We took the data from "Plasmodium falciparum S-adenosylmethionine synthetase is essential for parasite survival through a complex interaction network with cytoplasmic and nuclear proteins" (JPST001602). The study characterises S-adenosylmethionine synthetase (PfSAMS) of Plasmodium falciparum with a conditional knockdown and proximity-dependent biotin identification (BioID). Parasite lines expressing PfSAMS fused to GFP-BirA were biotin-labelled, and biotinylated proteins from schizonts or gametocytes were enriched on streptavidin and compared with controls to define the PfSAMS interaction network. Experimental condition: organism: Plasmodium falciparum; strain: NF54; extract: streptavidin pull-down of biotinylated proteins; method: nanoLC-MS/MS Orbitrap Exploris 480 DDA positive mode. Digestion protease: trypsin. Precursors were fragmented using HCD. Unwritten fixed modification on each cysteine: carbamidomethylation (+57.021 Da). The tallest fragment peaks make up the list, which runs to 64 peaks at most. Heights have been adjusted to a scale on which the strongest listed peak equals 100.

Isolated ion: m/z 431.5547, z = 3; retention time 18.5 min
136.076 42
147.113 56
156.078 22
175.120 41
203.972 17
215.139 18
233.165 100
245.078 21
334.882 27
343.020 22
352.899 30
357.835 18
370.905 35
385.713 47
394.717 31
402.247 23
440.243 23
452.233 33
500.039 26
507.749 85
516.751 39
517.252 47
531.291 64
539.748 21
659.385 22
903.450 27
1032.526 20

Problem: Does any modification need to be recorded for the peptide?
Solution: Modifications to report: none.

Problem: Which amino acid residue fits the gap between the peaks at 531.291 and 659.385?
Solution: They sit 128.094 apart, and that matches lysine (K) (residue mass 128.095).

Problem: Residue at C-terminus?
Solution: Arginine [R].

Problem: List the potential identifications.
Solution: FIEDEKENIR, probability 99%

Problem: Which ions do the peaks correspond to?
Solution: 233.165 -> a2+, 507.749 -> y8-H2O++, 531.291 -> y4+, 385.713 -> y6-H2O++, 517.252 -> y8++ M+1, 175.120 -> y1+, 516.751 -> y8++, 452.233 -> y7++, 394.717 -> y6++, 903.450 -> y7+, 402.247 -> y3+, 659.385 -> y5+, 245.078 -> internal-ED

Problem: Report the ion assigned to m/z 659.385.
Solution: At m/z 659.385 the ion is y5+, which denotes the last 5 residues (KENIR), charge 1+.

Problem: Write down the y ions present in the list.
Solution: y1, y3, y4, y5, y6, y7 and y8.